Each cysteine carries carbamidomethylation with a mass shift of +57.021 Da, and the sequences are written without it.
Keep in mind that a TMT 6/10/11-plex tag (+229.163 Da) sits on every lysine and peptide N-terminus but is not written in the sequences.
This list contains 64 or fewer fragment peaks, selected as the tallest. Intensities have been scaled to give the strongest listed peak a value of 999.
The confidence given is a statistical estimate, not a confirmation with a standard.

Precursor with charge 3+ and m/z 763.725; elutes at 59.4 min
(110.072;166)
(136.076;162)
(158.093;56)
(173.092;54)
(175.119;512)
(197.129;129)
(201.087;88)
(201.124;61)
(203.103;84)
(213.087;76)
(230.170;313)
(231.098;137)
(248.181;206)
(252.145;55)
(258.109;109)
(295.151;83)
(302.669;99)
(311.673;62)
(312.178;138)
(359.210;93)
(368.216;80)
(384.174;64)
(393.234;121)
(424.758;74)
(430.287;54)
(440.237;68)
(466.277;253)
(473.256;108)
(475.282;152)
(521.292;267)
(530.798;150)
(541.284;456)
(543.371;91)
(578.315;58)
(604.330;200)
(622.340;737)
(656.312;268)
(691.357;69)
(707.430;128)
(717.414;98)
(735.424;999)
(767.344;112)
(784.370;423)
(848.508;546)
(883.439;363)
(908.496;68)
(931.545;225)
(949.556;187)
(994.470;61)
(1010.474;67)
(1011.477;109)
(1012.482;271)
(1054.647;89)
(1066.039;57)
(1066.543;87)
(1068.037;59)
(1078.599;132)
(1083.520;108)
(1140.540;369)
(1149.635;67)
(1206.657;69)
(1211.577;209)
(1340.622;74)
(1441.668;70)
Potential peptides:
  YQTLLTEAGAEVQDTQHR, probability 99%
Modified residues: only the fixed ones; Chemical formula: C95[13C]4H158N27[15N]O34; Matched intensity: 79%; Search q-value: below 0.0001; From protein: Small ribosomal subunit protein bS6 (rpsF, Q31SC5); Position in protein: 28-45; Organism: Synechococcus elongatus; Neutral mass: 2288.153 Da
Peak assignments: {"110.072": "imm. H", "136.076": "imm. Y", "158.093": "y1-NH3", "173.092": "EA-CO internal", "175.119": "y1", "201.087": "EA internal", "203.103": "TE-CO internal", "213.087": "TE-H2O internal", "230.170": "intact tag", "231.098": "TE internal", "258.109": "EAG internal", "295.151": "y2-NH3", "312.178": "y2", "384.174": "y6-NH3^2", "393.234": "b1", "440.237": "y3", "521.292": "b2", "541.284": "y4", "604.330": "b3-H2O", "622.340": "b3", "656.312": "y5", "707.430": "a4", "717.414": "b4-H2O", "735.424": "b4", "767.344": "y6-NH3", "784.370": "y6", "848.508": "b5", "883.439": "y7", "931.545": "b6-H2O", "949.556": "b6", "994.470": "y8-H2O", "1012.482": "y8", "1078.599": "b7", "1083.520": "y9", "1140.540": "y10", "1149.635": "b8", "1206.657": "b9", "1211.577": "y11", "1340.622": "y12", "1441.668": "y13"}

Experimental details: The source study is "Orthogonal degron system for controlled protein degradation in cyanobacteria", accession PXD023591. Sample: Synechococcus elongatus PCC 7942 = FACHB-805. Sample details: strain: PCC 7942; method: TMT labelling, nanoLC-MS/MS Q Exactive HF-X, HCD DDA; mixed conditions: uninduced, 2 h induced, 4 h induced degron system (3 replicates each). The digestion used trypsin.